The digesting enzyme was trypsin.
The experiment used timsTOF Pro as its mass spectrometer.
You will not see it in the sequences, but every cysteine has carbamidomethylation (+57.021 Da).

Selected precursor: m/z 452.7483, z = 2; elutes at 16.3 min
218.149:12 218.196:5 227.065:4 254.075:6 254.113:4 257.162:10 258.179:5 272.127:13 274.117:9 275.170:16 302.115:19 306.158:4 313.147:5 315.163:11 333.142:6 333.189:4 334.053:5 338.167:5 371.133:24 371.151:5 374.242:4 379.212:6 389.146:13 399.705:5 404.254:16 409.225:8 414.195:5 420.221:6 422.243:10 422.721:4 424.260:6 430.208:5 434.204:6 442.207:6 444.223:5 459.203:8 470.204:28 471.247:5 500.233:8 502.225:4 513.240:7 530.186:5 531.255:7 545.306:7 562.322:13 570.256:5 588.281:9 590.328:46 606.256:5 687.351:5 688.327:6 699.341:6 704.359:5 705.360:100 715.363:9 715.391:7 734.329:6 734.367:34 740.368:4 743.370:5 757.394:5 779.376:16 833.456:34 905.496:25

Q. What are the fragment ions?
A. y2+ = 218.149 | y4+ = 404.254 | y5+ = 590.328 | y6+ = 705.360 | y7+ = 833.456 | b3+ = 315.163 | b5+ = 588.281 | b6+ = 687.351 | y6-NH3+ = 688.327 | b7-H2O+ = 740.368 | internal DWS = 389.146 | internal KDW = 430.208 | internal WSVA = 444.223

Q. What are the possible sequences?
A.
* AKDWSVAK - near certain

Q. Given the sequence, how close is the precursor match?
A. We calculate m/z 452.7480, so the error is +0.7 ppm.